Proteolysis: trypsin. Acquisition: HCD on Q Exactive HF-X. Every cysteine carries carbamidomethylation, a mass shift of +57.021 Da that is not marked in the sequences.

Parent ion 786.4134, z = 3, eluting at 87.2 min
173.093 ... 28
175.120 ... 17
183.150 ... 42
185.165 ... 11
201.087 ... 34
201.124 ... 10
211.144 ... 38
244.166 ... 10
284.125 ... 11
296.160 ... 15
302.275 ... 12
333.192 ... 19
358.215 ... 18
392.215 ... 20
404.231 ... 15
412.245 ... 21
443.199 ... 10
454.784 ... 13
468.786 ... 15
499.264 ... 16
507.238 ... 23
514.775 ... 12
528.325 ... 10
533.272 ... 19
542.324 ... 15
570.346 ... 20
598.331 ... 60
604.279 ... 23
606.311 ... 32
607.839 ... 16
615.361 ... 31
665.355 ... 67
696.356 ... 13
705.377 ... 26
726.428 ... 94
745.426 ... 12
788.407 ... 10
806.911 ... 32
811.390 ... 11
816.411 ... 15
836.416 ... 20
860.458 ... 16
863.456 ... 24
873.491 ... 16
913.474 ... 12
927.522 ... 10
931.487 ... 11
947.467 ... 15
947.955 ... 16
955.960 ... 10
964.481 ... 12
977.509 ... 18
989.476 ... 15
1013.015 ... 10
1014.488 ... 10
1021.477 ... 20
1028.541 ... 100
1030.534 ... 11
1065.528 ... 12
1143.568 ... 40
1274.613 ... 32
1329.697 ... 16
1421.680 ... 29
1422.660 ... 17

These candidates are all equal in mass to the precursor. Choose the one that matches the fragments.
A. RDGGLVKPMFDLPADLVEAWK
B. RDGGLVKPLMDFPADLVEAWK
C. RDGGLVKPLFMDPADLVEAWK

Answer: C

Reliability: 99%
Fragment matches: 333.192 (y2), 404.231 (y3), 533.272 (y4), 745.426 (y6), 860.458 (y7), 931.487 (y8), 1028.541 (y9), 514.775 (y9^2), 1143.568 (y10), 1274.613 (y11), 1421.680 (y12), 816.411 (y14^2), 499.264 (b5), 598.331 (b6), 726.428 (b7), 412.245 (b8^2), 468.786 (b9^2), 542.324 (b10^2), 607.839 (b11^2), 1329.697 (b12), 665.355 (b12^2), 806.911 (b15^2), 863.456 (b16^2), 977.509 (b18^2), 913.474 (y8-H2O), 183.150 (int PL-CO), 211.144 (int PL), 284.125 (int DPA), 358.215 (int PLF), 604.279 (int PLFMD)
Likely also present: EALM(+15.99)TTVHAM(+15.99)TATQMVVDGTSK/3 at m/z 785.37, with 201.087 (b2), 392.215 (y4), 507.238 (y5), 606.311 (y6), 705.377 (y7), 836.416 (y8), 964.481 (y9), 1065.528 (y10)